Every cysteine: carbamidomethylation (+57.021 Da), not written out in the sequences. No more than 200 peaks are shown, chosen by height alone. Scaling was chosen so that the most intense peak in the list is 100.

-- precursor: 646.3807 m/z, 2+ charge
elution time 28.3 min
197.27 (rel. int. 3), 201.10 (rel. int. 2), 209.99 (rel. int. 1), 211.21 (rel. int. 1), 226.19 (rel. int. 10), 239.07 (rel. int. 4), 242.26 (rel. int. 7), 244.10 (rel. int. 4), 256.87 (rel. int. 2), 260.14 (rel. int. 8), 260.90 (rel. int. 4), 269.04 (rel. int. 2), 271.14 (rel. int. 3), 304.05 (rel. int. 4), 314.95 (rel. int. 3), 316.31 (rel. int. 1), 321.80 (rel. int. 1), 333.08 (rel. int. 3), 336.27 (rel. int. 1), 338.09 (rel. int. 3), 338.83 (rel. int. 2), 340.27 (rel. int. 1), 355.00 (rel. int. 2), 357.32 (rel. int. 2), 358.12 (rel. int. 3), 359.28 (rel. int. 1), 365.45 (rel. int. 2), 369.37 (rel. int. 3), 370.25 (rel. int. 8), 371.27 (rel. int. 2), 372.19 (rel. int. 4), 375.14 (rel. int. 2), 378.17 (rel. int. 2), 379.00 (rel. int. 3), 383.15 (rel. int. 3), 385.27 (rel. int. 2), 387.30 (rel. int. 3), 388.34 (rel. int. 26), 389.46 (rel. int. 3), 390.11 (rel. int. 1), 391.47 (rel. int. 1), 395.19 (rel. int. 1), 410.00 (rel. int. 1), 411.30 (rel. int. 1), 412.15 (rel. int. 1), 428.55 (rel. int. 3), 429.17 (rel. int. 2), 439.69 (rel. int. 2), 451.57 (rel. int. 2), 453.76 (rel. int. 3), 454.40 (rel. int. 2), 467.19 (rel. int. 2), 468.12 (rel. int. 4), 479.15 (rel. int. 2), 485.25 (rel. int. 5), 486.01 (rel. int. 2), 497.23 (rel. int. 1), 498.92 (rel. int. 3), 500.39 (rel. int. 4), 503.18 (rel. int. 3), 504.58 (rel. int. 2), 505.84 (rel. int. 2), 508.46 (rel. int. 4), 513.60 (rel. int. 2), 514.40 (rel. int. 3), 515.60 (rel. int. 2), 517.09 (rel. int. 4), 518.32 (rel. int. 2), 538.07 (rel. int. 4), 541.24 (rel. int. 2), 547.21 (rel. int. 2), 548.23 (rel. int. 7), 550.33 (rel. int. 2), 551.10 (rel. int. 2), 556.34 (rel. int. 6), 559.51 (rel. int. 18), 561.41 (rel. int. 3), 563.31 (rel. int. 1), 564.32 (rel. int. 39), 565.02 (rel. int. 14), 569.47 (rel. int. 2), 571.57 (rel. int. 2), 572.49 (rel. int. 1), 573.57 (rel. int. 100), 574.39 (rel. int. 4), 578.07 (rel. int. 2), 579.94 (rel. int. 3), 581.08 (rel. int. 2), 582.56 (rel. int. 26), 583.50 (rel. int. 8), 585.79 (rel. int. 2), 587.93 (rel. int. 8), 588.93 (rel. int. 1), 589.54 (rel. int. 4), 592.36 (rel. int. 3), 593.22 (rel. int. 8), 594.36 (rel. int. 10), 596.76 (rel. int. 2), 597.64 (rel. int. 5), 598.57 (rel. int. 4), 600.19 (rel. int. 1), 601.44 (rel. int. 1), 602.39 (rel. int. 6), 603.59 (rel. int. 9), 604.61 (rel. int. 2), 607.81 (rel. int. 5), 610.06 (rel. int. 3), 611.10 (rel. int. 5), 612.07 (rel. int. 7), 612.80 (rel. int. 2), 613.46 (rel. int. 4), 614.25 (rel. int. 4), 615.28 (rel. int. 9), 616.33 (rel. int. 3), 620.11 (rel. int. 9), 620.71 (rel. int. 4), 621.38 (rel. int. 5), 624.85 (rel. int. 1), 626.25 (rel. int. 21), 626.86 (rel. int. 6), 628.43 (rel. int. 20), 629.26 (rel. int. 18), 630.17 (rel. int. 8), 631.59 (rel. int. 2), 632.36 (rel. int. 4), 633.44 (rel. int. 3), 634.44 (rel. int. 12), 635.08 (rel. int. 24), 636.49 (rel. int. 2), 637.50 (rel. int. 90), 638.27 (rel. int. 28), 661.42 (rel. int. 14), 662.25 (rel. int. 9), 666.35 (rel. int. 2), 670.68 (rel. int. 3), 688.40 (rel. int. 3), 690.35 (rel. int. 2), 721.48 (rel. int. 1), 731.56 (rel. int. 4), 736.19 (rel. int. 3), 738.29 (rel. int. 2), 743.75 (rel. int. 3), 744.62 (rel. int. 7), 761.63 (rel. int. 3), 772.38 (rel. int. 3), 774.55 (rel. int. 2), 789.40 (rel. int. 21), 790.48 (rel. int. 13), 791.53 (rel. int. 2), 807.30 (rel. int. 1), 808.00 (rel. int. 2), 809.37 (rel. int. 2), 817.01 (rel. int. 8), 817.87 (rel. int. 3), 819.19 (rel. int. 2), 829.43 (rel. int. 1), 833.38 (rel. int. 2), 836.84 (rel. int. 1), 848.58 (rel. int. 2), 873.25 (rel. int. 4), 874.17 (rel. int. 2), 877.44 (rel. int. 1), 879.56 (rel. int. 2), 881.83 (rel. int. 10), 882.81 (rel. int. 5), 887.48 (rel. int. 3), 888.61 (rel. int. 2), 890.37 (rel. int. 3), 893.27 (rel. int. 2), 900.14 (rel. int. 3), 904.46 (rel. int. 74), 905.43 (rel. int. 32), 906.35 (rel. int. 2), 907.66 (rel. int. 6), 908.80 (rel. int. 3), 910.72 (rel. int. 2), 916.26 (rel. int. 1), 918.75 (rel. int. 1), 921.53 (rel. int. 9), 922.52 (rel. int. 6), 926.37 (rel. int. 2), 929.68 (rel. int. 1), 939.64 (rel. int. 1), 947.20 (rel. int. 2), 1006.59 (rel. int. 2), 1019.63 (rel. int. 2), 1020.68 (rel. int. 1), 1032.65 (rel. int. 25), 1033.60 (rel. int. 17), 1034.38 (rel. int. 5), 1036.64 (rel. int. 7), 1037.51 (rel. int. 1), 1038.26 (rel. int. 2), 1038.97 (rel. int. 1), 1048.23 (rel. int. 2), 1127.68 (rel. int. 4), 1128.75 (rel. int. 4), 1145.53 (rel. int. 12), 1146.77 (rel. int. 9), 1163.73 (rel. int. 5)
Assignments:
260.14	y_2
388.34	y_3
1036.64	y_8
385.27	b_3
548.23	b_4
661.42	b_5
789.40	b_6
904.46	b_7
1032.65	b_8
1145.53	b_9
573.57	b_9++
587.93	y_9-H2O++
772.38	b_6-NH3
887.48	b_7-NH3
1127.68	b_9-H2O
564.32	b_9-H2O++
637.50	p-H2O++
389.46	y_3 isotope
790.48	b_6 isotope
888.61	b_7-NH3 isotope
905.43	b_7 isotope
1033.60	b_8 isotope
1037.51	y_8 isotope
Likeliest peptide: VREYLQDKLK (0.99)
Modifications: none
Formula: C58H98N16O17
Explained intensity: 42%
Backbone bonds with an ion: 8 of 9
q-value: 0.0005
Neutral mass: 1290.747 Da

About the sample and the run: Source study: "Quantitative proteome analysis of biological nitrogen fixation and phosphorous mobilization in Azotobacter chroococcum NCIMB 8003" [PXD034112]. Recorded for this sample: organism: Azotobacter chroococcum; strain: NCIMB 8003; material: cells. The protease used was trypsin. The instrument in this experiment was Orbitrap Fusion; ions were fragmented by CID. Fragments were measured at unit resolution, so match them within 0.5 m/z.